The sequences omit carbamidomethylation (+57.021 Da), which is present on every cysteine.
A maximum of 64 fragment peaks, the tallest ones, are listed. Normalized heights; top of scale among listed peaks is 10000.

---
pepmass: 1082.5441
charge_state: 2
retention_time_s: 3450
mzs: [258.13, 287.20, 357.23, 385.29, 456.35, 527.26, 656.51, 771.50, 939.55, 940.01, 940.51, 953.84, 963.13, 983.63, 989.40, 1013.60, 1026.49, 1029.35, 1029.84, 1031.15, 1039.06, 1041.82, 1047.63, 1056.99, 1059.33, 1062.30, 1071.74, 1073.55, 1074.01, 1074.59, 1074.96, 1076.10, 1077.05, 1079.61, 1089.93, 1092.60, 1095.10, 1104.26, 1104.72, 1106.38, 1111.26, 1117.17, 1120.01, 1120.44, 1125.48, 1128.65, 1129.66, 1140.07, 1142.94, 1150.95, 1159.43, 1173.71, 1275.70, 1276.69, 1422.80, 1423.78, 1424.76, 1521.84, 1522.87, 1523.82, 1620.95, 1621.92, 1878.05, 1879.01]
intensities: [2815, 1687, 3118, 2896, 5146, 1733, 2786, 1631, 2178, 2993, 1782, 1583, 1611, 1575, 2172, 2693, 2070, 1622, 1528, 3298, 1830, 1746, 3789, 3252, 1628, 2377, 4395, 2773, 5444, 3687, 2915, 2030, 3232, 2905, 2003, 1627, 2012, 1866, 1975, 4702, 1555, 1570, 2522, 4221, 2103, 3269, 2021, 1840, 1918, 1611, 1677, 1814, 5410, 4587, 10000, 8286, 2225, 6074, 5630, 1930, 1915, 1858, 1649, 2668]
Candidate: QSAPCVVFFDEIDSIAPIR
P(correct): 99%
Competing matches: none
Chemical formula: C97H150N24O30S
Error: +3.1 ppm
Explained intensity: 42%
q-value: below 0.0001
Protein match: AAA family ATPase, CDC48 subfamily (Nmar_0101, A9A140)
Residues: 541-559
Organism: Nitrosopumilus maritimus
Labelled peaks: 1422.80 y12; 1423.78 y12 M+1; 1521.84 y13; 1522.87 y13 M+1; 1074.01 precursor-H2O++; 1275.70 y11; 456.35 y4; 1276.69 y11 M+1; 1128.65 y10; 385.29 y3; 656.51 y6; 1013.60 y9; 939.55 y16++; 1129.66 y10 M+1; 1620.95 y14; 1621.92 y14 M+1; 527.26 b5-NH3; 287.20 b3; 1878.05 y16; 771.50 y7

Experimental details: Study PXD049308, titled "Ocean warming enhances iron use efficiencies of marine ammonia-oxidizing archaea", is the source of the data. Organism of origin: Nitrosopumilus maritimus SCM1. Experimental condition: strain: SCM1; material: whole cells; medium: trace metal clean medium with 1 mM ammonia. The proteins had been digested by trypsin. Source instrument: Orbitrap Fusion. The fragment scans are low resolution (about ±0.5 m/z).